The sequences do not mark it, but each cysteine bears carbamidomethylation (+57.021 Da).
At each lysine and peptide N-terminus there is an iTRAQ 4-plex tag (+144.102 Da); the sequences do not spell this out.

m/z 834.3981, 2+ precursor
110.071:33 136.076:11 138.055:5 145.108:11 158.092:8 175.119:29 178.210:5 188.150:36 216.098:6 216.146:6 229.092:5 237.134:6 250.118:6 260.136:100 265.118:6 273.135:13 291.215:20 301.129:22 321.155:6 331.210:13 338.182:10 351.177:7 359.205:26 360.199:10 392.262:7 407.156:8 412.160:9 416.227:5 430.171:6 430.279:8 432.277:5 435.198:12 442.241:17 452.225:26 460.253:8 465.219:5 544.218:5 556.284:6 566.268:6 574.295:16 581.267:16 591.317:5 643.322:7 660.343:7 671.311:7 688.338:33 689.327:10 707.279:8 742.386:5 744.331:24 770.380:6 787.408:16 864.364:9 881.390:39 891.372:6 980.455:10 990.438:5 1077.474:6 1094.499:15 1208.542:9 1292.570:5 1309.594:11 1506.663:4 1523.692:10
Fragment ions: 175.119 y1, 338.182 y2, 452.225 y3, 581.267 y4, 744.331 y5, 881.390 y6, 980.455 y7, 1094.499 y8, 1208.542 y9, 1309.594 y10, 260.136 b1, 359.205 b2, 460.253 b3, 574.295 b4, 688.338 b5, 787.408 b6, 158.092 y1-NH3, 321.155 y2-NH3, 435.198 y3-NH3, 864.364 y6-NH3, 1077.474 y8-NH3, 1292.570 y10-NH3, 442.241 b3-H2O, 556.284 b4-H2O, 671.311 b5-NH3, 770.380 b6-NH3, 331.210 a2, 660.343 a5, 216.098 TN internal, 229.092 NN internal, 237.134 VH internal, 273.135 HY-CO internal, 301.129 HY internal, 351.177 NVH internal, 407.156 YEN internal, 412.160 HYE-H2O internal, 430.171 HYE internal, 465.219 NNVH internal, 544.218 HYEN internal, 110.071 Imm-H, 136.076 Imm-Y, 145.108 tag ion
Best hit: DVTNNVHYENYR
How sure: very high, 99%
Mods: only the fixed ones; Chemical formula: C69[13C]3H106N21[15N]O24; Monoisotopic mass: 1666.7821 Da; Error: -0.3 ppm; Intensity explained: 78%; Cleavages seen: 11 of 11; Protein: Septin-7 (Septin7, O55131); Neutral mass: 1666.782 Da; Order not shown by the fragments: none

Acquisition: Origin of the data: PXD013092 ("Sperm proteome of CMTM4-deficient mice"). Biological source: Mus musculus. Pooled sperm proteins reduced with DTT, alkylated with iodoacetamide, trypsin digested overnight, iTRAQ labelled; analysed on a Q Exactive. Sample conditions: material: sperm; itraq mix: Cmtm4 knockout and wild type. Digestion enzyme: trypsin. MS used: Q Exactive.